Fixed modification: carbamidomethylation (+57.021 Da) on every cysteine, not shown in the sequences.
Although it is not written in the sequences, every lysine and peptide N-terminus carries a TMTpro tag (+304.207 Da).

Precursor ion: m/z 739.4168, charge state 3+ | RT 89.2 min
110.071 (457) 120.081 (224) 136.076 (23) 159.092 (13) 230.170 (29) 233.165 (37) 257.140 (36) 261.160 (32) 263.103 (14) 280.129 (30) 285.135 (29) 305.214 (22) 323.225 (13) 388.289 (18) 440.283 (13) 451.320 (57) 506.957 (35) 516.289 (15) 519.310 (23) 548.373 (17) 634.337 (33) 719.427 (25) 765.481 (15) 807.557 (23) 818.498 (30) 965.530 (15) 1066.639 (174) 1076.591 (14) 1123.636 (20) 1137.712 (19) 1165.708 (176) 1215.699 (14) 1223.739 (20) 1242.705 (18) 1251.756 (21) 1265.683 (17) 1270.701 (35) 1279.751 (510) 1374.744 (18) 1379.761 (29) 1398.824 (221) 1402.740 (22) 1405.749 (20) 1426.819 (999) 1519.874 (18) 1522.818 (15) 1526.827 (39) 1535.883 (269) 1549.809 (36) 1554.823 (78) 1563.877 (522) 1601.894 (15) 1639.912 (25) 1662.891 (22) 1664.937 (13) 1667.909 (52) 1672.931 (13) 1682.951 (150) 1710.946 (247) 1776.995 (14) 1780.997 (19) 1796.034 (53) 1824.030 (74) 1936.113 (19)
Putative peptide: VDDKVNFHFILFN (confidence 99%)
Formula: C93[13C]14H160N20[15N]4O26
Precursor mass error: -0.0 ppm
Share of listed intensity explained: 82%
Backbone bonds with an ion: 10 of 12
From protein: Ubiquitin carboxyl-terminal hydrolase isozyme L1 (Uchl1, Q00981)
Termini: one end was not made by the enzyme
Stretches of unproven order: V1-D2, F12-N13
Explained peaks:
110.071 → imm(H)
120.081 → imm(F)
233.165 → internal FI-28
257.140 → internal FH-28
261.160 → internal FI
263.103 → y2-17
280.129 → y2
285.135 → internal FH
305.214 → cleaved tag
519.310 → b2
634.337 → b3
1066.639 → b4
1137.712 → a5
1165.708 → b5
1251.756 → a6
1279.751 → b6
1398.824 → a7
1426.819 → b7
1535.883 → a8
1563.877 → b8
1682.951 → a9
1710.946 → b9
1796.034 → a10
1824.030 → b10

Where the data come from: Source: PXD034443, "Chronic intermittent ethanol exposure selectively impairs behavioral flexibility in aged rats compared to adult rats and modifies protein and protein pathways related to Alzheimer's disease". The origin of the sample is Rattus norvegicus. Sample details: material: hippocampus; time: young adult (8 weeks old at start); tmt mix: ethanol gavage and water gavage rats; fraction: 13. The protease here was trypsin. These spectra were measured on Q Exactive HF.